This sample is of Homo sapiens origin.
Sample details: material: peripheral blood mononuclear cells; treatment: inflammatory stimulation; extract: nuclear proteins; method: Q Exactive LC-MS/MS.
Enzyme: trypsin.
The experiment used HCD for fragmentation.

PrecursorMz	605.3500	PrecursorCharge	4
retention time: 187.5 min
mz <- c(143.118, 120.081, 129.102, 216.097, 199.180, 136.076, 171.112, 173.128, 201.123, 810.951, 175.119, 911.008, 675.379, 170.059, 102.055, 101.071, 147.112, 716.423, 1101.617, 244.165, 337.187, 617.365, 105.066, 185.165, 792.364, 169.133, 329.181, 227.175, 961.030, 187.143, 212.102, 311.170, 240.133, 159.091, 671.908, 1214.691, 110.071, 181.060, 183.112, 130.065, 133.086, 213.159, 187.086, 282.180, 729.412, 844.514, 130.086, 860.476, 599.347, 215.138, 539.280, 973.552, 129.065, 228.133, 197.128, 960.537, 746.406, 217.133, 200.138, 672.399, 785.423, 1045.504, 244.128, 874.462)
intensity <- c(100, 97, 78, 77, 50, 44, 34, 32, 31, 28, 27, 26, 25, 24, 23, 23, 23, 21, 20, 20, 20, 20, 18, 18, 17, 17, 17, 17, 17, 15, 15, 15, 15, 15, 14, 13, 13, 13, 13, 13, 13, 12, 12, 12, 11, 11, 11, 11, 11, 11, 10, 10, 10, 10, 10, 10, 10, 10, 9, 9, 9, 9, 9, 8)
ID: AVSQIVTVYDKLQEKVELLSR (probable, 90%)
Modified residues: none | Chemical formula: C108H184N28O34 | Precursor mass error: +7.4 ppm | Bonds covered: 14 of 20 | Neutral mass: 2417.371 Da | Residues the ladder does not order: A1-V2, S3-I5, E17-S20
What each peak is:
101.071 → Q immonium
102.055 → E immonium
136.076 → Y immonium
143.118 → a2
171.112 → b2
175.119 → y1
240.133 → b3-H2O
282.180 → y7 3+
311.170 → internal-SQI-H2O
329.181 → internal-SQI
599.347 → y5-H2O
617.365 → y5
671.908 → y11 2+
716.423 → y6
729.412 → y12 2+
810.951 → y13 2+
844.514 → y7
860.476 → y14 2+
911.008 → y15 2+
960.537 → y16 2+
973.552 → y8
1101.617 → y9
1214.691 → y10